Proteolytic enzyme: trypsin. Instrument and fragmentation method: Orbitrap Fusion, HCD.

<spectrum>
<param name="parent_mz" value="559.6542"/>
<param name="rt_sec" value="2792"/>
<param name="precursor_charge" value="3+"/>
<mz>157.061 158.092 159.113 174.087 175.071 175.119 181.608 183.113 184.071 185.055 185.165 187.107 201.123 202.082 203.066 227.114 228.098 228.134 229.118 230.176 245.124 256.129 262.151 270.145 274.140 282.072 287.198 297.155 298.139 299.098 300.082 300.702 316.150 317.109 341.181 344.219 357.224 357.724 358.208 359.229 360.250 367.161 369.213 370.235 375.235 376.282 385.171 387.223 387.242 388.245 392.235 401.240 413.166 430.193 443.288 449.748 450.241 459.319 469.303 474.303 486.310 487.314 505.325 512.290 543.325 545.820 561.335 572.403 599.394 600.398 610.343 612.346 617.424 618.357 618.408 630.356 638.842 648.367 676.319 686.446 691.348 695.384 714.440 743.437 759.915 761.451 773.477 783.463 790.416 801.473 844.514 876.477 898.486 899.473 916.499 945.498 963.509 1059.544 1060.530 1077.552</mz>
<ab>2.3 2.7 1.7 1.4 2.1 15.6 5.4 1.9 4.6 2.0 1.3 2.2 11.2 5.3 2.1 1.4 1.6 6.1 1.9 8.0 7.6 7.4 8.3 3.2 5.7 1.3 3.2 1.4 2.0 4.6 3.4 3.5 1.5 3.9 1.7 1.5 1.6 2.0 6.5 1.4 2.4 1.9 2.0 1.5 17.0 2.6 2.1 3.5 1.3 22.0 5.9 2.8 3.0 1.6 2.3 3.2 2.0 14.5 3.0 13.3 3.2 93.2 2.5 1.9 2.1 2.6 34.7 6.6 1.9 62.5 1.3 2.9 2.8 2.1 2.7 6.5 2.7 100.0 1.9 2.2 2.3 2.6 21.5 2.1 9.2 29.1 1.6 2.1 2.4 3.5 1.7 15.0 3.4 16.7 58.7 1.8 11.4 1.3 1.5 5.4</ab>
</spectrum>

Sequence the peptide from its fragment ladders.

Given a precursor m/z of 559.6542 and a charge of 3+, the neutral mass equals 1675.941 Da.

The y-ion series, read from the C-terminus, with a start of 19.018 (water plus a proton):
y1 175.119: +156.101 = R
y2 262.151: +87.032 = S
y3 375.235: +113.084 = L/I
y4 474.303: +99.068 = V
y5 561.335: +87.032 = S
y6 648.367: +87.032 = S
y7 761.451: +113.084 = L/I
y8 876.477: +115.026 = D
y9 963.509: +87.032 = S
y10 1077.552: +114.043 = N
Beyond the last y ion, up to the whole peptide (MH+): 599.40 = a stretch of undetermined residues

From a start of one proton (1.007), the b ions read from the N-terminal end:
b ion 714.440: +713.433 = a stretch of undetermined residues
b ion 801.473: +87.033 = S
b ion 916.499: +115.026 = D

From these steps alone: [599.40 Da]NSDLSSVLSR. Read L as L or I.

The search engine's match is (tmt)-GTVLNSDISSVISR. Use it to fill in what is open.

- (tmt)-GTVL: calculated 599.385, observed 599.40
Calculated mass 1675.931 Da; observed 1675.941 Da.

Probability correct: 0.99
Matched peaks: 157.061 internal SS-H2O | 158.092 y1-NH3 | 159.113 internal SV-CO | 174.087 internal NS-CO | 175.071 internal SS | 175.119 y1 | 183.113 internal TV-H2O | 184.071 internal NS-H2O | 185.055 internal SD-H2O | 187.107 internal SV | 201.123 internal TV | 202.082 internal NS | 203.066 internal SD | 228.134 internal LN | 229.118 internal DI | 245.124 y2-NH3 | 256.129 internal SSV-H2O | 262.151 y2 | 274.140 internal SSV | 298.139 internal SDI-H2O | 299.098 internal NSD-H2O | 316.150 internal SDI | 317.109 internal NSD | 357.224 y3-H2O | 358.208 y3-NH3 | 375.235 y3 | 387.223 internal ISSV | 430.193 internal LNSD | 474.303 y4 | 543.325 y5-H2O | 561.335 y5 | 630.356 y6-H2O | 648.367 y6 | 714.440 b5 | 743.437 y7-H2O | 761.451 y7 | 783.463 b6-H2O | 801.473 b6 | 876.477 y8 | 898.486 b7-H2O | 899.473 b7-NH3 | 916.499 b7 | 945.498 y9-H2O | 963.509 y9 | 1059.544 y10-H2O | 1060.530 y10-NH3 | 1077.552 y10